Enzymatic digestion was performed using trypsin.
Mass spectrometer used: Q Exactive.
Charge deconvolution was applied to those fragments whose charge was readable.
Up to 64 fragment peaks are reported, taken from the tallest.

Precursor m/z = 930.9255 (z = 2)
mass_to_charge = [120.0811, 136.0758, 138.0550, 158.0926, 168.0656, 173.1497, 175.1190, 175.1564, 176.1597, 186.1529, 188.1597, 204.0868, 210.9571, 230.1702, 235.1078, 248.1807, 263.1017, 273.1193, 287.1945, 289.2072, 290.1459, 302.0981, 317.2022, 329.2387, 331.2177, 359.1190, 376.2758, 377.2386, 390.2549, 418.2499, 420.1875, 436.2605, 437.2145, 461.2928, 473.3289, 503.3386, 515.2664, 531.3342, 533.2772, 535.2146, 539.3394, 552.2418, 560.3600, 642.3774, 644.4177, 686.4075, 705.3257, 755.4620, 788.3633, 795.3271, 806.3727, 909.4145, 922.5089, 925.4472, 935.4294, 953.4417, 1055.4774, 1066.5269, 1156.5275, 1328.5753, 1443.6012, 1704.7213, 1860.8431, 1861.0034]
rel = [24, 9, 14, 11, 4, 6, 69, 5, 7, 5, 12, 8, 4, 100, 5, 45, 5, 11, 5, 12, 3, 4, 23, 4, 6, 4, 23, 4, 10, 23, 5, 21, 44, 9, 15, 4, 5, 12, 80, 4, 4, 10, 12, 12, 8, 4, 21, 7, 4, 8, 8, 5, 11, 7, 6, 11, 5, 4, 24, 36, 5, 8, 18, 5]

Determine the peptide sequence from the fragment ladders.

Converting the precursor at m/z 930.9255 (2+) to neutral mass gives 1859.836 Da.

The y series is read from the C-terminus and starts from water plus a proton (19.018):
y1 175.1190: +156.1012 = R
y2 290.1459: +115.0269 = D
y3 437.2145: +147.0686 = F
y4 552.2418: +115.0273 = D
y(n) 795.3271: +243.0853 = perhaps D + Q, or E + N, or G + W (order unknown)
y(n) 1055.4774: +260.1503 = perhaps F + L/I (order unknown)
y(n) 1156.5275: +101.0501 = T
y(n) 1328.5753: +172.0478 = perhaps D + G (order unknown)
y(n) 1443.6012: +115.0259 = perhaps D
Subtract the last y ion from the whole peptide (MH+): 417.24 = perhaps G + M, or S + T, after taking off the terminal +229.16 (order unknown)

b ladder, starting at 1.007 for a proton, read from the N-terminus:
b1 317.2022: +316.1949 = S with the terminal +229.16
b2 418.2499: +101.0477 = T
b3 533.2772: +115.0273 = perhaps D
b5 705.3257: +172.0485 = perhaps D + G (order unknown)
b6 806.3727: +101.0470 = T
b7 953.4417: +147.0690 = F
b8 1066.5269: +113.0852 = L/I

Result: (+229.16)-ST<115.0273><172.0485>TFL<243.0853>DFDR, incomplete where a mass is shown. Leu and Ile weigh the same, so both are written L.

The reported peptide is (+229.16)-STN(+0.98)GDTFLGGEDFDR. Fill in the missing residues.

115.0273 = N(+0.98) (calculated 115.027)
172.0485 = GD (calculated 172.048)
243.0853 = GGE (calculated 243.086)
Total: 1859.838 Da calculated, 1859.836 Da from the precursor.

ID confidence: 99%
Ion assignments: 230.17 is tag ion; 533.28 is b3; 175.12 is y1; 437.21 is y3; 1328.58 is y12; 1156.53 is y10; 120.08 is imm(F); 418.25 is b2; 317.20 is b1; 705.33 is b5; 1860.84 is p; 289.21 is a1; 273.12 is y2-NH3; 158.09 is y1-NH3; 953.44 is b7; 552.24 is y4; 390.25 is a2; 806.37 is b6; 795.33 is y7; 925.45 is a7; 935.43 is b7-H2O; 515.27 is b3-H2O; 420.19 is y3-NH3; 1443.60 is y13; 235.11 is int(DF-CO); 1055.48 is y9; 263.10 is int(DF); 788.36 is b6-H2O; 1066.53 is b8; 535.21 is y4-NH3; 359.12 is int(GGED); 302.10 is int(GED); 290.15 is y2